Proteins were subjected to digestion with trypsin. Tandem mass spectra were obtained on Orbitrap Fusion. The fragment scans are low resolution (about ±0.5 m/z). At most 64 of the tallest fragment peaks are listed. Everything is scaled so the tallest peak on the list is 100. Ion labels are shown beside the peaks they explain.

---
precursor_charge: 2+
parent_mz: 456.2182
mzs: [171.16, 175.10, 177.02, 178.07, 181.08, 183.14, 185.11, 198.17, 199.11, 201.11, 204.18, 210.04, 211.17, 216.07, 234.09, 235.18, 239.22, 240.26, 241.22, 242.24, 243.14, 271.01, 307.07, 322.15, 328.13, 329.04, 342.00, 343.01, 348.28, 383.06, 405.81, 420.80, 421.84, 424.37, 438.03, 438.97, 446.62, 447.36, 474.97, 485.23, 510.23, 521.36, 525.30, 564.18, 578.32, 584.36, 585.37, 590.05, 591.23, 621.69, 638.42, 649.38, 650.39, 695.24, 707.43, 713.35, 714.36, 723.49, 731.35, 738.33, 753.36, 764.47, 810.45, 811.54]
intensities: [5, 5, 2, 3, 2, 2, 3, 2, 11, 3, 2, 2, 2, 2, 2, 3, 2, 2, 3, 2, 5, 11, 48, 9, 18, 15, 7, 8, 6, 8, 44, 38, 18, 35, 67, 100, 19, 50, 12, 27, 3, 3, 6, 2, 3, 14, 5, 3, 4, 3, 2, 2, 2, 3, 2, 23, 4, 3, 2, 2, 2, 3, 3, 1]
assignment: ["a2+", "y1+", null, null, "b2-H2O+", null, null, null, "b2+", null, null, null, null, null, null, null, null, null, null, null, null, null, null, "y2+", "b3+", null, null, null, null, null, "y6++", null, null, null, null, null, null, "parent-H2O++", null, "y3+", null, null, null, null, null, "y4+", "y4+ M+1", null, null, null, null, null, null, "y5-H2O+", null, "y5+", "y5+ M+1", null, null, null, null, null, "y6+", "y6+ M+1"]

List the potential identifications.
TPEVYM(ox)R
Certainty: confident

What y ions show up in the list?
y1, y2, y3, y4, y5 and y6.